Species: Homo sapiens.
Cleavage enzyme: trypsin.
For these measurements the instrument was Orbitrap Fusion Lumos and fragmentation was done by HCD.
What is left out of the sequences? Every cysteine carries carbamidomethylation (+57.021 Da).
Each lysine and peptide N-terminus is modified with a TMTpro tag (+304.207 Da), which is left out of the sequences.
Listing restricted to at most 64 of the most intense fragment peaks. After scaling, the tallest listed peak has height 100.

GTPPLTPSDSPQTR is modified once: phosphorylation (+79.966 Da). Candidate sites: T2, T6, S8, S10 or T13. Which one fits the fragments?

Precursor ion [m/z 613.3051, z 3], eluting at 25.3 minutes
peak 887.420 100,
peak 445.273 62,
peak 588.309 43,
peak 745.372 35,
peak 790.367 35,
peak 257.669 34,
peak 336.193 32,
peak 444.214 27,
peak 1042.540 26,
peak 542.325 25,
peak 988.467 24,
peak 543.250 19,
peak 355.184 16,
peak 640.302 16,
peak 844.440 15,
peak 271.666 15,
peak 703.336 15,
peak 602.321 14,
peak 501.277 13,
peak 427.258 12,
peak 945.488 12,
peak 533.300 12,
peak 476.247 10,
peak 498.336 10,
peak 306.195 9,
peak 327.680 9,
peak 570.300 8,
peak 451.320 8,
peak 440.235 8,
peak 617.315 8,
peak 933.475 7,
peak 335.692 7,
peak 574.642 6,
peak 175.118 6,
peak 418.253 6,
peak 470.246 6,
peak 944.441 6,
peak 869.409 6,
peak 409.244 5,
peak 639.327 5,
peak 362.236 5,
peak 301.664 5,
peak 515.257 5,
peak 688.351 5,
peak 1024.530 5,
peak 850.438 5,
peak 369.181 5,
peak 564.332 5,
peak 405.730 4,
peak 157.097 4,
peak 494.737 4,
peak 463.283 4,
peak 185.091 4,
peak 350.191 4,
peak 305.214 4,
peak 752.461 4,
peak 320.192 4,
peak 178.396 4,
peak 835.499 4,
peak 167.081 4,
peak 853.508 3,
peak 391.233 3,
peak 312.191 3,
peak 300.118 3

With the modification on T2 there is a fit to b2 at 543.250, b3 at 640.302 and y9 at 988.467; with it on T6 there is not. T2 fits y8++ at 444.214, y7 at 790.367 and y8 at 887.420; the alternative, S8, fails to. Putting the modification on T2 matches y5 at 588.309, y7 at 790.367 and y8 at 887.420; putting it on S10 does not. The answer is T2, corresponding to GT[Phospho]PPLTPSDSPQTR.

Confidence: 0.99
Explained peaks: 887.420 y8; 445.273 b2-H3PO4; 588.309 y5; 790.367 y7; 444.214 y8++; 542.325 b3-H3PO4; 988.467 y9; 543.250 b2; 640.302 b3; 703.336 y6; 501.277 y4; 570.300 y5-H2O; 933.475 b6-H2O; 175.118 y1; 869.409 y8-H2O; 409.244 internal-PPLT; 639.327 y12-H2O++; 362.236 b1; 515.257 a2; 850.438 b5; 157.097 internal-PS-CO; 494.737 y9++; 185.091 internal-PS; 305.214 whole tag; 752.461 b5-H3PO4; 167.081 internal-PS-H2O; 853.508 b6-H3PO4; 312.191 internal-PLT; 300.118 internal-PSD